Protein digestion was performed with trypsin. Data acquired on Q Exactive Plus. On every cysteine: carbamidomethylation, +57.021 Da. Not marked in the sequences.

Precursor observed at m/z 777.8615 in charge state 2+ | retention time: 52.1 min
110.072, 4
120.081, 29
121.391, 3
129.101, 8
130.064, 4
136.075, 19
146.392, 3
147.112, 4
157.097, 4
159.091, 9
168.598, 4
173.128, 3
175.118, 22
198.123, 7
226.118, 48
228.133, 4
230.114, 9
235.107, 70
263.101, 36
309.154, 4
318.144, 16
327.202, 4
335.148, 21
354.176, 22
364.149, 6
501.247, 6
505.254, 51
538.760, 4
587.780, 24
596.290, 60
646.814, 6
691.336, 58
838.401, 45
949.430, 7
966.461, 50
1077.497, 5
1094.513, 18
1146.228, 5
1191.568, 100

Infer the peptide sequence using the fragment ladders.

The precursor, m/z 777.8615 with charge state 2+, has neutral mass 1553.708 Da.

y series, C-terminal residue first, counted from water plus a proton (19.018):
y1 175.118: +156.100 = R
y2 335.148: +160.030 = C(+57.02)
y4 505.254: +170.106 = a gap, perhaps A + V, or G + L/I
y5 691.336: +186.082 = W
y6 838.401: +147.065 = F
y7 966.461: +128.060 = Q
y8 1094.513: +128.052 = Q
y9 1191.568: +97.055 = P
The gap from the last y ion to the whole peptide (MH+) is 363.15, which corresponds to an unresolved gap

b ladder, read from the N-terminal end, beginning with a proton (1.007):
b2 263.101: +262.094 = a gap, perhaps D + F, or M + M
b3 364.149: +101.048 = T

Sequence with mass gaps: <gap 262.094>TPQQFW<gap 170.106>CR.

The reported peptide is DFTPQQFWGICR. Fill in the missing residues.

- DF: calculated 262.095, observed 262.094
- GI: calculated 170.106, observed 170.106
Whole peptide: calculated 1553.709 Da, measured 1553.708.

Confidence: 99%
Labelled peaks: 120.081 = immonium F, 159.091 = immonium W, 175.118 = y1, 198.123 = int. PQ-CO, 226.118 = int. PQ, 235.107 = a2, 263.101 = b2, 335.148 = y2, 354.176 = int. PQQ, 364.149 = b3, 501.247 = int. PQQF, 505.254 = y4, 587.780 = y9-NH3^2+, 596.290 = y9^2+, 646.814 = y10^2+, 691.336 = y5, 838.401 = y6, 949.430 = y7-NH3, 966.461 = y7, 1077.497 = y8-NH3, 1094.513 = y8, 1191.568 = y9